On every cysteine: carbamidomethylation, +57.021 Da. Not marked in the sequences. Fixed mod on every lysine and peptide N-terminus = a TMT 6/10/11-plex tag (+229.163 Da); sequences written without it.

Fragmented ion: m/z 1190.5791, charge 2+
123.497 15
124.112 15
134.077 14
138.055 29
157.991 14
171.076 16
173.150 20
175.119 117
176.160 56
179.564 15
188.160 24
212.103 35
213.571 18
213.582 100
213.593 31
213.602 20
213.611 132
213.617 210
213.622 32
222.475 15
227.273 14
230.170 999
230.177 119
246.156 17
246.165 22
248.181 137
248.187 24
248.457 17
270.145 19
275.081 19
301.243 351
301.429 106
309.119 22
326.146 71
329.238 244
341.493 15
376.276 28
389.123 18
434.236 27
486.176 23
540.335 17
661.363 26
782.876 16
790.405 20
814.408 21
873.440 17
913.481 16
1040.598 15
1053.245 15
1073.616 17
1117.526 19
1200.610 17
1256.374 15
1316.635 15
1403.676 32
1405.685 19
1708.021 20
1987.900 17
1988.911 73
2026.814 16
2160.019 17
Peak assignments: 175.119 is y(1), 246.156 is y(2), 434.236 is y(4), 661.363 is y(6), 790.405 is y(7), 329.238 is b(1), 540.335 is b(3), 814.408 is b(5), 913.481 is b(6), 873.440 is y(8)-CH4SO, 1403.676 is y(13)-CH4SO, 301.243 is a(1), 326.146 is int PNN, 389.123 is int NNC, 486.176 is int PNNC, 230.170 is cleaved tag
Putative peptide: VPNNCVSSIENM(ox)ENISTAR [very high]
Elemental formula: C93[13C]4H163N28[15N]O36S2; Theoretical neutral mass: 2379.1361 Da; Backbone bonds with an ion: 9 of 18; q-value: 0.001; Precursor neutral mass: 2379.144 Da; Order taken from the database: P2-N3, N4-C5, S7-M12, N14-I15, S16-T17

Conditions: Organism(s): Mus musculus. Recorded for this sample: run type: fraction series; material: hippocampus; time: 12 months of age; extract: RIPA-insoluble fraction (8 M urea, 2% SDS); tmt mix: wild type and N40K transgenic; fraction: 33. The protease used was trypsin. Instrument and fragmentation method: Q Exactive HF, HCD.